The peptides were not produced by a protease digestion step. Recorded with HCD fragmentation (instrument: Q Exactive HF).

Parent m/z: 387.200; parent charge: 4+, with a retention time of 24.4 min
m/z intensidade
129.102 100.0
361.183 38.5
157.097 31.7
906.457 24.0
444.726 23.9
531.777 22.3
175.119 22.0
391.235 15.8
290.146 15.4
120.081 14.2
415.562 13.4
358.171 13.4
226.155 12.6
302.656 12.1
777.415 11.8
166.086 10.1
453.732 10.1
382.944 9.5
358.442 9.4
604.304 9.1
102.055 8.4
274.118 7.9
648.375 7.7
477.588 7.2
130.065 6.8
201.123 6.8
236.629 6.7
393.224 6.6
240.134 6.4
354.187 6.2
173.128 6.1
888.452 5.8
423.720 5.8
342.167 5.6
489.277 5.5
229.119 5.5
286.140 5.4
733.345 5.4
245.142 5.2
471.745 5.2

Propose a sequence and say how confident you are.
{"DWRKNIEDKADR": "almost certain, 99%"}

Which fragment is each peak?
immonium E: 102.06
y1+: 175.12
y4-NH3++: 236.63
y4++: 245.14
a2+: 274.12
y2+: 290.15
y5++: 302.66
b5-NH3++: 342.17
y6-H2O++: 358.17
y11++++: 358.44
y3+: 361.18
precursor-NH3++++: 382.94
y10+++: 415.56
y7++: 423.72
b7++: 471.75
y11+++: 477.59
y4+: 489.28
y5+: 604.30
y6+: 733.35